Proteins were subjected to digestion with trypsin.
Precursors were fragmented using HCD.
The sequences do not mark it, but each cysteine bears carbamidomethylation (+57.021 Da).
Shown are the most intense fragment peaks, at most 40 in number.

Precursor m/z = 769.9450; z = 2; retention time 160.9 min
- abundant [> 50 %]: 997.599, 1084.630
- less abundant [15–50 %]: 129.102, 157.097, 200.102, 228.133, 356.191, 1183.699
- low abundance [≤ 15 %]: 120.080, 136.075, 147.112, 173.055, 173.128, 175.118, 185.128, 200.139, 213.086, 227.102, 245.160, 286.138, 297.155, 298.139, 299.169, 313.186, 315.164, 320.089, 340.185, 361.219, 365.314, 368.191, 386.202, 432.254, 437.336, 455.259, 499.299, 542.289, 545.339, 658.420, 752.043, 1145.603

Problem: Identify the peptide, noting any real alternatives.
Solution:
1. [Carbamyl]-LAQVSPELLLASVR - firm

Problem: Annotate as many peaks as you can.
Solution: {"129.102": "a1", "157.097": "b1", "175.118": "y1", "185.128": "internal-LA", "200.102": "internal-AQ", "200.139": "a2", "227.102": "internal-PE", "228.133": "b2", "297.155": "internal-QVS-18", "299.169": "internal-AQV", "315.164": "internal-QVS", "340.185": "internal-PEL", "356.191": "b3", "361.219": "y3", "386.202": "internal-AQVS", "432.254": "y4", "455.259": "b4", "499.299": "y9^2+", "542.289": "b5", "545.339": "y5", "658.420": "y6", "997.599": "y9", "1084.630": "y10", "1183.699": "y11"}